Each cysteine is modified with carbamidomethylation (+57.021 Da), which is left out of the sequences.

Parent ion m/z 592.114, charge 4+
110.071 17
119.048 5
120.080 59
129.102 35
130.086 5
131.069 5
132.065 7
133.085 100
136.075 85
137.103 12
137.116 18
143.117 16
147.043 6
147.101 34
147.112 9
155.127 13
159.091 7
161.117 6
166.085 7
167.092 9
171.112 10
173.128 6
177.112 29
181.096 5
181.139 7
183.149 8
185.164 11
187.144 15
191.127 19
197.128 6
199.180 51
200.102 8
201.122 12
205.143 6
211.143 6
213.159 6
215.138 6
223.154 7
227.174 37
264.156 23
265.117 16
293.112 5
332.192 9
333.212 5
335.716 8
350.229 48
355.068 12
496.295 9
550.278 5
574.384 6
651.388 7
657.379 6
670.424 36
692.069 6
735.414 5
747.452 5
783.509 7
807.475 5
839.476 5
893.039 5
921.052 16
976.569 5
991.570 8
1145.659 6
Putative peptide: ILVAQGGLGGKLLTNFLPLKGQK
ID confidence: fairly high, 90%
Lower-ranked matches: nothing close
Mods: none; Elemental formula: C110H189N29O28; Theoretical neutral mass: 2364.4257 Da; Protein match: GTP-binding protein 10 (GTPBP10, A4D1E9); Position in protein: 116-138; Observed mass: 2364.427 Da
Marked peaks: {"120.080": "imm F", "199.180": "a2", "227.174": "b2", "670.424": "y6", "129.102": "y1-18", "921.052": "y18^2", "332.192": "y3", "147.112": "y1", "335.716": "y6^2", "783.509": "y7", "1145.659": "y10", "130.086": "y1-17", "976.569": "y19-17^2"}

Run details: Sample species: Homo sapiens. Experimental condition: material: primary proximal tubular epithelial cells; method: SILAC spike-in (heavy reference), Q Exactive. The method of fragmentation was HCD.